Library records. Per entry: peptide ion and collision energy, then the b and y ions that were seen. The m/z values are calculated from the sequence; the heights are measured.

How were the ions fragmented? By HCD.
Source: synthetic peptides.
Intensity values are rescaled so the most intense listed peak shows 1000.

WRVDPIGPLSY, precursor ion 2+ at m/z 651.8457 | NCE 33
BEGIN PEAKS
182.081:330 = y1
269.113:430 = y2
343.188:40 = b2
412.724:80 = b7++
442.256:30 = b3
461.251:220 = b8++
479.250:110 = y4
517.793:30 = b9++
536.271:90 = y5
557.283:540 = b4
561.309:50 = b10++
654.336:70 = b5
746.408:40 = y7
767.420:570 = b6
824.441:1000 = b7
921.494:20 = b8
1034.578:340 = b9
1121.610:70 = b10
END PEAKS

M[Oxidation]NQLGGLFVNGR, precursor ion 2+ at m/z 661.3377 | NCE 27
BEGIN PEAKS
175.119:20 = y1
232.140:70 = y2
262.086:280 = b2
346.183:180 = y3
390.144:450 = b3
445.252:120 = y4
503.228:200 = b4
530.799:20 = y10++
560.250:30 = b5
592.320:220 = y5
617.271:20 = b6
705.404:60 = y6
730.355:30 = b7
762.426:190 = y7
819.447:1000 = y8
877.424:20 = b8
932.531:510 = y9
976.492:20 = b9
1060.590:170 = y10
1174.633:40 = y11
END PEAKS

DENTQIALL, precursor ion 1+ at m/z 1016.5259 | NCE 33
BEGIN PEAKS
245.077:600 = b2
245.186:80 = y2
316.223:10 = y3
359.120:560 = b3
429.307:20 = y4
460.167:1000 = b4
557.366:10 = y5
588.226:490 = b5
701.310:420 = b6
772.347:220 = b7
885.431:40 = b8
END PEAKS

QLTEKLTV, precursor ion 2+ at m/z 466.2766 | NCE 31
BEGIN PEAKS
118.086:561 = y1
219.134:1000 = y2
242.150:176 = b2
345.705:88 = y6++
407.737:220 = b7++
460.313:385 = y4
589.356:253 = y5
600.335:44 = b5
690.403:593 = y6
713.419:55 = b6
803.487:77 = y7
814.467:44 = b7
END PEAKS

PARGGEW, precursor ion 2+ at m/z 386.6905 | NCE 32
BEGIN PEAKS
169.097:40 = b2
205.097:330 = y1
220.124:40 = b5++
284.646:150 = b6++
325.198:100 = b3
439.241:260 = b5
568.284:1000 = b6
604.284:140 = y5
675.321:860 = y6
END PEAKS

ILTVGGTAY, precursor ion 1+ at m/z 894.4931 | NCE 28
BEGIN PEAKS
182.081:58 = y1
227.175:477 = b2
253.118:244 = y2
328.223:1000 = b3
354.166:105 = y3
411.187:81 = y4
427.292:163 = b4
468.209:384 = y5
484.313:198 = b5
541.334:128 = b6
567.277:535 = y6
642.382:221 = b7
668.325:372 = y7
713.419:209 = b8
781.409:47 = y8
END PEAKS

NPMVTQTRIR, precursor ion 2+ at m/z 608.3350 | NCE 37
BEGIN PEAKS
175.119:540 = y1
212.103:430 = b2
288.203:130 = y2
337.209:30 = y5++
343.143:520 = b3
387.733:40 = y6++
437.267:50 = y7++
442.212:90 = b4
444.304:50 = y3
502.787:150 = y8++
521.279:20 = b9++
545.352:80 = y4
551.313:1000 = y9++
673.410:110 = y5
774.458:450 = y6
873.526:330 = y7
928.467:160 = b8
1004.567:140 = y8
1041.551:50 = b9
END PEAKS